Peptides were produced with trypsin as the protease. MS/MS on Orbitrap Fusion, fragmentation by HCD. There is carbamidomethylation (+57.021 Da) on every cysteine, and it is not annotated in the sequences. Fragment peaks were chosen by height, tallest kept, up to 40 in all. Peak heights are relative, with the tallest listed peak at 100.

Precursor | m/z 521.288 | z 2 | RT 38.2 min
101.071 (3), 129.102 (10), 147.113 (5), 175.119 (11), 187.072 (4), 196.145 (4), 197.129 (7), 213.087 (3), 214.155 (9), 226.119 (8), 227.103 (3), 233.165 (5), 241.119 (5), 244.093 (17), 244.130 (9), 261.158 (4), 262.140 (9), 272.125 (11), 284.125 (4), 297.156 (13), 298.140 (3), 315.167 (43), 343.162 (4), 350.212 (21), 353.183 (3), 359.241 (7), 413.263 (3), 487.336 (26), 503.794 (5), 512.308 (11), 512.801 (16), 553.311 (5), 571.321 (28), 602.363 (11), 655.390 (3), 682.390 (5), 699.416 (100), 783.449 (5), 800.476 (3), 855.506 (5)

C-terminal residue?
Lysine (K)

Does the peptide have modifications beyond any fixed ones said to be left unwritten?
Yes - deamidation on N2.

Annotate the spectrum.
y6 699.416, a4 315.167, y4 487.336, y6^2 350.212, b3 244.093, y5 602.363, N[Deamidated]GV internal 272.125, y1-H2O 129.102, VP internal 197.129, y6-NH3 682.390, y8 855.506, PDAIR internal 553.311, y1 147.113, PDA internal 284.125, b2 187.072, b4 343.162, PD internal 213.087

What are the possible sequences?
AN[Deamidated]GVPDAIRK
Posterior probability: 98%

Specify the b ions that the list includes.
b2, b3 and b4.